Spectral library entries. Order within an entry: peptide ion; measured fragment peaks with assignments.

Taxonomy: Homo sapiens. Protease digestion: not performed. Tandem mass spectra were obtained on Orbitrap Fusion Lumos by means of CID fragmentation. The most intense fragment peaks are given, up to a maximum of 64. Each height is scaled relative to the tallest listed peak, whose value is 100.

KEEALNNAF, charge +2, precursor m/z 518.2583
151.080	4	?
151.088	5	?
166.086	26	y1
178.259	18	?
228.134	6	internal-LN
237.123	5	y2
281.051	13	?
299.061	10	?
300.129	8	internal-NNA
351.165	7	y3
368.199	2	?
369.187	5	?
387.188	6	b3
400.201	10	b7^2
410.743	5	?
413.209	10	?
421.722	13	?
424.740	7	?
426.714	8	b8-H2O^2
427.207	14	b8-NH3^2
435.719	70	b8^2
440.224	21	?
448.182	7	y4-NH3
450.730	7	?
457.036	5	?
458.224	9	b4
459.242	16	?
465.209	24	y4
468.245	2	?
481.137	7	?
486.675	5	?
494.726	9	?
495.216	19	?
496.608	4	?
496.775	4	?
497.110	5	?
500.209	5	?
500.246	5	?
500.744	9	?
501.236	8	?
503.108	9	?
553.308	12	?
571.309	50	b5
576.318	4	?
576.517	8	?
576.721	6	?
579.324	7	?
594.224	6	?
595.226	10	?
596.298	3	?
616.710	2	?
633.003	4	?
633.335	6	?
649.333	5	y6
672.310	9	?
685.356	12	b6
788.450	12	?
789.414	12	?
799.397	16	b7
801.380	7	?
852.426	4	b8-H2O
853.404	6	b8-NH3
870.432	100	b8
917.372	4	?
Confidence in the match: secure